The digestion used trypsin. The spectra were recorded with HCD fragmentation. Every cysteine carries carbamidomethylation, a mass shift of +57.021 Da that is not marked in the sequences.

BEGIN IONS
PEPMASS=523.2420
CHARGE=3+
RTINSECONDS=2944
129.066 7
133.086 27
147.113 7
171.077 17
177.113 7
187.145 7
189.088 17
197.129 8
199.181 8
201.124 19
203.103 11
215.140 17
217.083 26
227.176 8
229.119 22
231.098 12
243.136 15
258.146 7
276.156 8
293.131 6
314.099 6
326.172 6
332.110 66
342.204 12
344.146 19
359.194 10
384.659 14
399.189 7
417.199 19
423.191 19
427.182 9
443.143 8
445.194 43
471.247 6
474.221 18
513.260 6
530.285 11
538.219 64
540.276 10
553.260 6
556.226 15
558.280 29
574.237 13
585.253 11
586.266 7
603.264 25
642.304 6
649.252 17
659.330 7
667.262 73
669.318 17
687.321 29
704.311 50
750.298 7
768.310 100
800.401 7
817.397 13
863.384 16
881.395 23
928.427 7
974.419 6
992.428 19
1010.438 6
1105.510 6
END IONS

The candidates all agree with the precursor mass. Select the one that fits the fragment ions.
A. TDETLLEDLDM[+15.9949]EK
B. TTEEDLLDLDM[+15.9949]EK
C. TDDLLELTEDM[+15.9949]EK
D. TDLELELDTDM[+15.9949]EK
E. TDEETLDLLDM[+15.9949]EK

Option: C; peptide: TDDLLELTEDM[+15.9949]EK.

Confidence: 99%
Annotated peaks:
mz,ion
768.310,y_6
667.262,y_5
332.110,b_3
538.219,y_4
704.311,y_6-CH4SO
445.194,b_4
558.280,b_5
687.321,b_6
217.083,b_2
603.264,y_5-CH4SO
881.395,y_7
229.119,int. DL
417.199,a_4
201.124,int. DL-CO
423.191,y_3
344.146,int. DDL
992.428,y_8-H2O
474.221,y_4-CH4SO
189.088,a_2
215.140,int. LT
649.252,y_5-H2O
863.384,y_7-H2O
243.136,int. LE
384.659,y_6²⁺
817.397,y_7-CH4SO
342.204,int. DLL
231.098,int. TE
203.103,int. TE-CO
530.285,a_5
359.194,y_3-CH4SO
427.182,b_4-H2O
197.129,int. LT-H2O
199.181,int. LL-CO
227.176,int. LL
276.156,y_2
750.298,y_6-H2O
258.146,y_2-H2O
659.330,a_6
187.145,int. LT-CO
800.401,b_7
147.113,y_1
314.099,b_3-H2O
471.247,int. DLLE
553.260,y_9-H2O²⁺
1105.510,y_9-H2O
1010.438,y_8